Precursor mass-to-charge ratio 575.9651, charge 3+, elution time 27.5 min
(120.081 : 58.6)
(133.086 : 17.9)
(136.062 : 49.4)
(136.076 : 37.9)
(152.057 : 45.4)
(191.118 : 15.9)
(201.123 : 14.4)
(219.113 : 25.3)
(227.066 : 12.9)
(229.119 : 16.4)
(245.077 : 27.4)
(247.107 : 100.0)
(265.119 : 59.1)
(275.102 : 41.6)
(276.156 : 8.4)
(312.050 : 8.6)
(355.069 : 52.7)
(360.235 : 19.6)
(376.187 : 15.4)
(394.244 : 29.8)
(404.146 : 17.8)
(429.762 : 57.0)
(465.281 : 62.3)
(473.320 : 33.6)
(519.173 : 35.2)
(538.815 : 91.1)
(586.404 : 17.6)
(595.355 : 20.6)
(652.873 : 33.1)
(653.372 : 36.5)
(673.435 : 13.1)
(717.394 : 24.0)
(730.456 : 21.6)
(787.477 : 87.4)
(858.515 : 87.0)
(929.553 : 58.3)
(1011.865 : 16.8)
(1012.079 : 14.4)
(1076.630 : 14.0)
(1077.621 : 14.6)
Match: EYEDLFAAGGSILGRK (prob. 0.99)
Chemical formula: C77H120N20O25
Calculated monoisotopic mass: 1724.8733 Da
Precursor mass error: +0.1 ppm
Cleavages seen: 12 of 15
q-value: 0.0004
Source protein: Phosphomannomutase/phosphoglucomutase (CCNA_02347, A0A0H3CAF5)
Protein's organism: Caulobacter vibrioides
Measured neutral mass: 1724.873 Da
Assigned peaks: 360.235 (y3), 473.320 (y4), 586.404 (y5), 673.435 (y6), 730.456 (y7), 787.477 (y8), 394.244 (y8++), 858.515 (y9), 429.762 (y9++), 929.553 (y10), 465.281 (y10++), 1076.630 (y11), 538.815 (y11++), 595.355 (y12++), 652.873 (y13++), 717.394 (y14++), 275.102 (b2-H2O), 404.146 (b3-H2O), 519.173 (b4-H2O), 265.119 (a2), 191.118 (int(FA-CO)), 201.123 (int(SI)), 219.113 (int(FA)), 227.066 (int(ED-H2O)), 229.119 (int(DL)), 245.077 (int(ED)), 376.187 (int(DLF)), 120.081 (immonium F), 136.076 (immonium Y), 653.372 (y13++ M+1)

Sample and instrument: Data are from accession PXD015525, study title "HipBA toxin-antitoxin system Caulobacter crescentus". Material from Caulobacter vibrioides NA1000 was analysed. Proteins were cut into peptides with trypsin. Instrument: Q Exactive, HCD.